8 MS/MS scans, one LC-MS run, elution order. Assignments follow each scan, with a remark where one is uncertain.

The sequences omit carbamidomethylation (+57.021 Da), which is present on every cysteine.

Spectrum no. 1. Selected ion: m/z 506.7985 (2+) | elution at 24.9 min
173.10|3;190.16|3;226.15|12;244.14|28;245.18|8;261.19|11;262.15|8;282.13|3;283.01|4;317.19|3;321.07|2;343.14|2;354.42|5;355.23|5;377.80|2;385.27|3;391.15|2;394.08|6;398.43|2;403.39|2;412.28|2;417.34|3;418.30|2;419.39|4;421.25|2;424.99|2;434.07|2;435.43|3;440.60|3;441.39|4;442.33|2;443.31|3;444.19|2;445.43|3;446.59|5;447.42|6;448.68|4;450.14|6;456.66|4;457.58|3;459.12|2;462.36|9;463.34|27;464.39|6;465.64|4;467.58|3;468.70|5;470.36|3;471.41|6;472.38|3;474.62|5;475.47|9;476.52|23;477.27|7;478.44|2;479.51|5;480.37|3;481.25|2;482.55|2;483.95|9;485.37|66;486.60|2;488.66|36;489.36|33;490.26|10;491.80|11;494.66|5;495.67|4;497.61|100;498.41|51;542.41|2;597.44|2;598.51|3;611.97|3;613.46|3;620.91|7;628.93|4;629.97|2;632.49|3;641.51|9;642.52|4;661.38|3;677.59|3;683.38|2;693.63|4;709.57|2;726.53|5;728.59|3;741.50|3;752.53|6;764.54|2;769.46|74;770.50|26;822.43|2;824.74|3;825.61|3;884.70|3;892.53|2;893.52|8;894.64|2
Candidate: (carb)-QIRTVQPK (85%)
Calculated mass: 1011.5825 Da
Explained intensity: 33%
Protein's organism: Bacillus subtilis
Precursor neutral mass: 1011.582 Da
Explained peaks:
226.15 → y2-H2O
244.14 → y2
441.39 → b3
471.41 → y4
472.38 → y4 isotope
497.61 → p-H2O^2+
542.41 → b4
641.51 → b5
642.52 → b5 isotope
728.59 → y6
752.53 → b6-NH3
769.46 → b6
770.50 → b6 isotope

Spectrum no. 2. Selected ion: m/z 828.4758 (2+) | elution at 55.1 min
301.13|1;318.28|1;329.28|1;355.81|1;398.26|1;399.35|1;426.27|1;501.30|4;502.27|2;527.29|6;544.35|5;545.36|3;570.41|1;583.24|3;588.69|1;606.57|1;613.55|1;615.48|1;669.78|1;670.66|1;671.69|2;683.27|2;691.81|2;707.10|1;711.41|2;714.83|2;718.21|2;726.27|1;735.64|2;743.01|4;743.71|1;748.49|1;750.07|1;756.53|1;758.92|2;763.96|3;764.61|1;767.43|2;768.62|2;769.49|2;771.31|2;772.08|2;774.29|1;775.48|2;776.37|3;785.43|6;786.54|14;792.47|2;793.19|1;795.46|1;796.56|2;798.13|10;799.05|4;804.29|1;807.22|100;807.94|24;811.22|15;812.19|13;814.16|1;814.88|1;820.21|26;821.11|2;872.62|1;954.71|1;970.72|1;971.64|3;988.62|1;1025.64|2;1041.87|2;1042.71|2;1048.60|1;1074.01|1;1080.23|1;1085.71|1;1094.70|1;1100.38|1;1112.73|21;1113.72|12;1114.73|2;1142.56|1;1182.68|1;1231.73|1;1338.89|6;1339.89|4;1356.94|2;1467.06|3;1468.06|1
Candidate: ISLSIRATQAAPEK(carb)K (70%); or ISLSIRATQAAPEKK(carb) (20%)
Protein's organism: Bacillus subtilis
Precursor neutral mass: 1654.937 Da
Explained peaks (best match):
527.29 → y4-NH3
544.35 → y4
796.56 → y7-H2O
1112.73 → b11
1113.72 → b11 isotope
1338.89 → b13
1339.89 → b13 isotope

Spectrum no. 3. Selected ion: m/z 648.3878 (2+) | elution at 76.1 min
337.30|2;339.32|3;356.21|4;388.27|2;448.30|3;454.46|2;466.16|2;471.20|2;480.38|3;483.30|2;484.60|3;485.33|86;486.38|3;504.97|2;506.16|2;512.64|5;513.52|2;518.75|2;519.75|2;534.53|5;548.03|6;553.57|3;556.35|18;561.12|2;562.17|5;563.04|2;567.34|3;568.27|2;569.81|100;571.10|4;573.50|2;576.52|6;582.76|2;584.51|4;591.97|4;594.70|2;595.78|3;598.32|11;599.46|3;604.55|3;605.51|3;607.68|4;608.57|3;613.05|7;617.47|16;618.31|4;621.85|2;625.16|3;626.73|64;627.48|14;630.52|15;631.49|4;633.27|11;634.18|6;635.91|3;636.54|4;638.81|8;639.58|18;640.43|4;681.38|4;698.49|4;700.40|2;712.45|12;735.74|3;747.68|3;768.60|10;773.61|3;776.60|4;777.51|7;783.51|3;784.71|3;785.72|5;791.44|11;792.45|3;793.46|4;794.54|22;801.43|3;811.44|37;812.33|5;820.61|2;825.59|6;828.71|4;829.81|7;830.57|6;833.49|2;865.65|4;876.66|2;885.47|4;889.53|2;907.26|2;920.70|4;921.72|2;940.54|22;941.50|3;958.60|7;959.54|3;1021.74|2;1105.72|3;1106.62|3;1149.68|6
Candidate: IAK(carb)DLNIPIQK (80%); or (carb)-IAKDLNIPIQK (5%)
Protein's organism: Bacillus subtilis
Precursor neutral mass: 1294.761 Da
Explained peaks (best match):
356.21 → b3
388.27 → y3
471.20 → b4
485.33 → y4
486.38 → y4 isotope
556.35 → y9^2+ or a5
567.34 → b5-NH3
598.32 → y5
599.46 → y5 isotope
639.58 → p-H2O^2+
681.38 → b6-NH3
698.49 → b6
712.45 → y6
793.46 → b7-H2O
794.54 → b7-NH3
811.44 → b7
812.33 → b7 isotope
825.59 → y7
940.54 → y8
941.50 → y8 isotope
1149.68 → b10

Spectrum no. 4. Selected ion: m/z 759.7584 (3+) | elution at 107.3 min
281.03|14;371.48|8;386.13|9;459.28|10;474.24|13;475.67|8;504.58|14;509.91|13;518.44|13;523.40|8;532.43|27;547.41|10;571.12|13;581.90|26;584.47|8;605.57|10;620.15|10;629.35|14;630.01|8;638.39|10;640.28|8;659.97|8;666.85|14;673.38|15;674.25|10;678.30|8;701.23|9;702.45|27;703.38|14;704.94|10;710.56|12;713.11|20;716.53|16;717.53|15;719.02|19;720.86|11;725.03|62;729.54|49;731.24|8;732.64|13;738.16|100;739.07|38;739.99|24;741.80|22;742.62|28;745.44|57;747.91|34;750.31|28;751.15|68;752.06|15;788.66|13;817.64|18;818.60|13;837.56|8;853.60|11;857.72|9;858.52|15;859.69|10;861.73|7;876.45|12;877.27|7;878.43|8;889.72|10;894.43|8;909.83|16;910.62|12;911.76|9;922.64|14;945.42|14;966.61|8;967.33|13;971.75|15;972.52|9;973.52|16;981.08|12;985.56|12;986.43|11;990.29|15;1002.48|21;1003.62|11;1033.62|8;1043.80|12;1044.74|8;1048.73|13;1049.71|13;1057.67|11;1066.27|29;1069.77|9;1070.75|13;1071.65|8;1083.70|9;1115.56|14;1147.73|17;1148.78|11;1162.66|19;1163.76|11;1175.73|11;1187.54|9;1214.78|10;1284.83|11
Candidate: (carb)-LAGNKVLNPIVIGNENEIQAK (80%)
Precursor neutral mass: 2276.253 Da
Explained peaks:
459.28 → y4
532.43 → b10^2+
581.90 → b11^2+
638.39 → b12^2+
666.85 → b13^2+
702.45 → y6
703.38 → y6 isotope
713.11 → y13^2+
788.66 → b15^2+
853.60 → b8
945.42 → y8
966.61 → b18^2+
1002.48 → y9
1003.62 → y9 isotope
1066.27 → b20^2+
1115.56 → y10
1162.66 → b11
1163.76 → b11 isotope

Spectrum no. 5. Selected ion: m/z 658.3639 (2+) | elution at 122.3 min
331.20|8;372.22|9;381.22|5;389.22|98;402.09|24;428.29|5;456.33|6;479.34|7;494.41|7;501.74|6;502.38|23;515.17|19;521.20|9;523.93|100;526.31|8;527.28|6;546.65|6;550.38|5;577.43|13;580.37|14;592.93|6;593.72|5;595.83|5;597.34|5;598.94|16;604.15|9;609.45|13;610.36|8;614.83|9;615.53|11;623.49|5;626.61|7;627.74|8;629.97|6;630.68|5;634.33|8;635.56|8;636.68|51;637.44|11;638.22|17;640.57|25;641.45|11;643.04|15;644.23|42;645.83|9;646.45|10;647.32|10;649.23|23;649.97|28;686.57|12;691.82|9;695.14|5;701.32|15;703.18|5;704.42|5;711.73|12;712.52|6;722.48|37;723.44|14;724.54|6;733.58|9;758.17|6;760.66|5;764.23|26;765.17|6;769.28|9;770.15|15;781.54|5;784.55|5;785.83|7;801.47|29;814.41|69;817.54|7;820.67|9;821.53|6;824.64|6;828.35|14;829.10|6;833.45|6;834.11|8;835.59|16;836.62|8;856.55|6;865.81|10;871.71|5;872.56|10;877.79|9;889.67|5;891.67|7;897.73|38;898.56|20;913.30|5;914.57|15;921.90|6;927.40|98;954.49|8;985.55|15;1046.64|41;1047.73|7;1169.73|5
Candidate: (carb)-TSVAIDAILNQK (90%)
Calculated mass: 1314.7143 Da
Explained intensity: 30%
Protein's organism: Bacillus subtilis
Precursor neutral mass: 1314.713 Da
Explained peaks:
331.20 → b3
389.22 → y3
402.09 → b4
502.38 → y4
515.17 → b5
597.34 → y5-H2O
649.23 → p-H2O^2+
701.32 → b7
801.47 → y7
814.41 → b8
914.57 → y8
927.40 → b9
985.55 → y9
1169.73 → b11

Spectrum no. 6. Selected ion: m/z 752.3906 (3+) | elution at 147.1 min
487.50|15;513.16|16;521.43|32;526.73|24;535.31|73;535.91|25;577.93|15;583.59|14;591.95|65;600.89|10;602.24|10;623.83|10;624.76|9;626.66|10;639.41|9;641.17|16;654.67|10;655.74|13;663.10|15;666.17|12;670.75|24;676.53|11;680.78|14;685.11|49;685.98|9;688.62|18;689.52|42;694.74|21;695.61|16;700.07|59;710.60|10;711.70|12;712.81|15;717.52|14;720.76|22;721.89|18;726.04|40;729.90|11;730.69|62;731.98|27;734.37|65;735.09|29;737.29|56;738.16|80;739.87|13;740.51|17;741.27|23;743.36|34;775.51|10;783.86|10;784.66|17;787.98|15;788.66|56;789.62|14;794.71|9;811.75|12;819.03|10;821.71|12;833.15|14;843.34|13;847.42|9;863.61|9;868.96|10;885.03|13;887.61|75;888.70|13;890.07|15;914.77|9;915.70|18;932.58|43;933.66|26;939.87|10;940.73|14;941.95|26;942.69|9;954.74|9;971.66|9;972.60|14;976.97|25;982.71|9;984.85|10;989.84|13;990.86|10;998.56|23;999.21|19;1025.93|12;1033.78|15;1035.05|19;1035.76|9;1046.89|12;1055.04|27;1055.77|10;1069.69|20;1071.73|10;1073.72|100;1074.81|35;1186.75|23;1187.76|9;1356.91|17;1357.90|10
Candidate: (carb)-DLDRANGFHLWVVSDNLLK (60%)
Precursor neutral mass: 2254.150 Da
Explained peaks:
487.50 → y4
535.31 → b9^2+
591.95 → b10^2+
685.11 → b11^2+
689.52 → y6
700.07 → y18^3+
734.37 → b12^2+
788.66 → y7
789.62 → y7 isotope
821.71 → y14^2+
885.03 → b15^2+
887.61 → y8
888.70 → y8 isotope
932.58 → b8
933.66 → b8 isotope
998.56 → b17^2+
1069.69 → b9
1073.72 → y9
1074.81 → y9 isotope
1186.75 → y10
1187.76 → y10 isotope

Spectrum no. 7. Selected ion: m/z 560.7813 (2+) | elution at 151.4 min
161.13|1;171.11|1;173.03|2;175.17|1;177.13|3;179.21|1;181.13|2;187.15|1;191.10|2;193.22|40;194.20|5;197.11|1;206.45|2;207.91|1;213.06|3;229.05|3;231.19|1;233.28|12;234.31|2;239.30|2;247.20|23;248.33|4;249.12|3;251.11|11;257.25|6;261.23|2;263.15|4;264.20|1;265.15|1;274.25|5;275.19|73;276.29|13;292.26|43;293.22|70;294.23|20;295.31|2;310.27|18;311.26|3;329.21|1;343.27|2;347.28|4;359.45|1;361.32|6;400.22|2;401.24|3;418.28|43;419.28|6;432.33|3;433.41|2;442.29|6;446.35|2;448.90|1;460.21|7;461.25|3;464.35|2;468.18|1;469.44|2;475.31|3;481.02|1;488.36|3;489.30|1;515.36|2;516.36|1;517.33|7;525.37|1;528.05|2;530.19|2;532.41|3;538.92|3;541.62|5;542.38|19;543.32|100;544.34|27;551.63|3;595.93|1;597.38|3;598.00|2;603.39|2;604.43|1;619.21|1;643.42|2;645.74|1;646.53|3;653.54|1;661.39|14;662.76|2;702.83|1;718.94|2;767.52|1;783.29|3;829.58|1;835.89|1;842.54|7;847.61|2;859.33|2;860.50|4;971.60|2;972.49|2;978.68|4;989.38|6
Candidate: (carb)-VMSVGETIEL (35%)
Precursor neutral mass: 1119.548 Da
Explained peaks:
274.25 → b2
343.27 → b3-H2O
361.32 → b3
432.33 → a4
442.29 → b4-H2O
460.21 → b4
461.25 → b4 isotope
475.31 → y4
517.33 → b5
643.42 → y6-H2O
646.53 → b6
661.39 → y6
842.54 → b8-H2O
860.50 → b8
971.60 → b9-H2O
972.49 → b9-H2O isotope
978.68 → y9
989.38 → b9

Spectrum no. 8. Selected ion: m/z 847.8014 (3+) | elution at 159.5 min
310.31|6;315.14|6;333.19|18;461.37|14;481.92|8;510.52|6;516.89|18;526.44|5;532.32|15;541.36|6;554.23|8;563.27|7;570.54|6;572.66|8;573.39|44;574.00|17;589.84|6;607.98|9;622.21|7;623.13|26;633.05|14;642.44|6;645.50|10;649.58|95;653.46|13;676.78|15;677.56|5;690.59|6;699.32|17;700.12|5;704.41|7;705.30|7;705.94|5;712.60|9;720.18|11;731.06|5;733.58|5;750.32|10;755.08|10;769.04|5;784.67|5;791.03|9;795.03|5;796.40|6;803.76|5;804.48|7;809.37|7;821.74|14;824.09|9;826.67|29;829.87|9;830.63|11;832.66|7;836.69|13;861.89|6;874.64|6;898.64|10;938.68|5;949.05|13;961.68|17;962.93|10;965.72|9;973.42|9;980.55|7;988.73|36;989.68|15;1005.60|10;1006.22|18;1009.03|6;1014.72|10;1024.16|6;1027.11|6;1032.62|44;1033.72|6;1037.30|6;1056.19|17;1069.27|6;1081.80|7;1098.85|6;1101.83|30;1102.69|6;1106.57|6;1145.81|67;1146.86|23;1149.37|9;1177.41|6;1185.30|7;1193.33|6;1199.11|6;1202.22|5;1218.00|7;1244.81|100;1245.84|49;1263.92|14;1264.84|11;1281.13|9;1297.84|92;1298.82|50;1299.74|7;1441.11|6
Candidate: (carb)-RFSIEGLDALVPVLDDIIAQSVK (70%)
Precursor neutral mass: 2540.382 Da
Explained peaks:
333.19 → y3
461.37 → y4
516.89 → b9^2+
532.32 → y5
573.39 → b10^2+
623.13 → b11^2+
645.50 → y6
649.58 → y12^2+
699.32 → y13^2+
733.58 → b6
791.03 → y15^2+
949.05 → b17^2+
961.68 → b8
988.73 → y9
989.68 → y9 isotope
1005.60 → b18^2+
1014.72 → b9-H2O
1032.62 → b9
1033.72 → b9 isotope
1101.83 → y10
1102.69 → y10 isotope
1145.81 → b10
1146.86 → b10 isotope
1244.81 → b11
1245.84 → b11 isotope
1297.84 → y12
1298.82 → y12 isotope
1441.11 → b13

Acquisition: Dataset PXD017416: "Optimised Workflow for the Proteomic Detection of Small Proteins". Species sampled: Bacillus subtilis subsp. subtilis str. 168. Sample conditions: strain: 168 trp+; material: cells; extract: Lys-C digest; method: LTQ Orbitrap Elite, CID. Peptides were fragmented with CID. MS2 resolution: low (0.5 m/z tolerance).